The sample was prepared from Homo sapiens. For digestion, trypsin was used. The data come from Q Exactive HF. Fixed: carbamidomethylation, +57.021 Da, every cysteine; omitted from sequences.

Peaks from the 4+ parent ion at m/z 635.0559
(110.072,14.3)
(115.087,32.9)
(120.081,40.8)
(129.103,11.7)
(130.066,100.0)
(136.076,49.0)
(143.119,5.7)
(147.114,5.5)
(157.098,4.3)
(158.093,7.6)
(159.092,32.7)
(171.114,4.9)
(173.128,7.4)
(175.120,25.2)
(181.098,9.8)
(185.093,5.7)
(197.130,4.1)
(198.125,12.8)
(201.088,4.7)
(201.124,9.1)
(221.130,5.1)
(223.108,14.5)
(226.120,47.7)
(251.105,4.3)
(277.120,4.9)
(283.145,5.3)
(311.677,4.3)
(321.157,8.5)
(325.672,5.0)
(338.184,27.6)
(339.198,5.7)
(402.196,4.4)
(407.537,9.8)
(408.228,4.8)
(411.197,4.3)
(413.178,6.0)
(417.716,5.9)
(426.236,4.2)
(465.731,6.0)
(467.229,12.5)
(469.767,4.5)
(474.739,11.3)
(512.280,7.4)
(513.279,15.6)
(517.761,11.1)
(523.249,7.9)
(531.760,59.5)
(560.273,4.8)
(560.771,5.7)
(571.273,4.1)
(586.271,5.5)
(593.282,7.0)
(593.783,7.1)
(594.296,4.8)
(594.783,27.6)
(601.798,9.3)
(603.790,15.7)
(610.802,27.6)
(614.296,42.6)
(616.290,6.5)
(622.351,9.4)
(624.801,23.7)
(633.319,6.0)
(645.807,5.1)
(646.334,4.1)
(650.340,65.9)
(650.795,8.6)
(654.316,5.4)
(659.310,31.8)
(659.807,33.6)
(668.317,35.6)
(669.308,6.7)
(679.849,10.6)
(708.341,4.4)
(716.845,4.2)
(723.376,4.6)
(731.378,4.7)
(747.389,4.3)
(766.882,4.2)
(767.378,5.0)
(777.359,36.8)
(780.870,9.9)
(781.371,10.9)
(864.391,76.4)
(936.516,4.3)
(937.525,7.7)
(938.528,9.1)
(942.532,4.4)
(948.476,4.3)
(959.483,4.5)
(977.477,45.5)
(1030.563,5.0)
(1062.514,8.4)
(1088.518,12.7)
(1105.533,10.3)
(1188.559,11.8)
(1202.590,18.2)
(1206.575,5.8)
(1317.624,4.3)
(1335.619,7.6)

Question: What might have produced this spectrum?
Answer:
1. RLNEHPSNNWSPQLSYFEYR (near certain)

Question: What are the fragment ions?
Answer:
110.072	imm(H)
120.081	imm(F)
136.076	imm(Y)
157.098	int. PS-CO
158.093	y1-NH3
159.092	imm(W)
173.128	int. LS-CO
175.120	y1
185.093	int. PS
198.125	int. PQ-CO
201.124	int. LS
223.108	int. SY-CO
226.120	int. PQ
251.105	int. SY
277.120	int. FE
321.157	y2-NH3
325.672	b5++
338.184	y2
413.178	int. PSNN
417.716	b7++
426.236	int. SPQL
465.731	b8-H2O++
467.229	y3
474.739	b8++
513.279	b4
523.249	b9-NH3++
531.760	b9++
593.282	y9-NH3++
593.783	y9-NH3++ isotope
601.798	y9++
614.296	y4
616.290	b10-NH3++
624.801	b10++
633.319	b5-NH3
650.340	b5
659.310	b11-H2O++
659.807	b11-NH3++
668.317	b11++
716.845	b12++
747.389	b6
777.359	y5
780.870	b13++
781.371	b13++ isotope
864.391	y6
948.476	b8
977.477	y7
1062.514	b9
1088.518	y8-NH3
1105.533	y8
1202.590	y9
1317.624	b11-H2O
1335.619	b11

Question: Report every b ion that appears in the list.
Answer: b4, b5, b6, b7, b8, b9, b10, b11, b12 and b13.

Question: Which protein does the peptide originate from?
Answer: Laminin subunit gamma-2 (LAMC2, Q13753), residues 318 to 337.

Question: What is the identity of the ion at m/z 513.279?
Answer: The ion b4 gives the peak at m/z 513.279; it corresponds to the first 4 residues (RLNE), charge 1+.